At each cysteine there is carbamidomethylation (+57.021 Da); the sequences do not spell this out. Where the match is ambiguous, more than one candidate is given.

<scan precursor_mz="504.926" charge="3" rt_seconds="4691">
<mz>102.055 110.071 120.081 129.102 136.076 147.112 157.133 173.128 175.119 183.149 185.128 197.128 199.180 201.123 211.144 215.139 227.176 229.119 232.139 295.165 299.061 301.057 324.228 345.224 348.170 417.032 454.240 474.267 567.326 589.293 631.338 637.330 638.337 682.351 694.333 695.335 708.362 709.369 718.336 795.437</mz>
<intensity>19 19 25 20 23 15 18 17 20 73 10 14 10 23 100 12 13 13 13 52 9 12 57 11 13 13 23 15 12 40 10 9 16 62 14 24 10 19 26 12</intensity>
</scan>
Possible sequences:
* REPALDLEDELGR, 50%
* REPAIDLEDELGR, 50%
Precursor neutral mass: 1511.756 Da
What each peak is for the first candidate: 102.055 [E immonium], 175.119 [y1], 232.139 [y2], 345.224 [y3], 454.240 [b4], 474.267 [y4], 567.326 [b5], 589.293 [y5], 682.351 [b6], 718.336 [y6], 795.437 [b7]

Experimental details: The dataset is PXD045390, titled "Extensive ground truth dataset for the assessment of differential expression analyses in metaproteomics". Enzymatic digestion was performed using trypsin. For these measurements the instrument was Orbitrap Exploris 480 and fragmentation was done by HCD.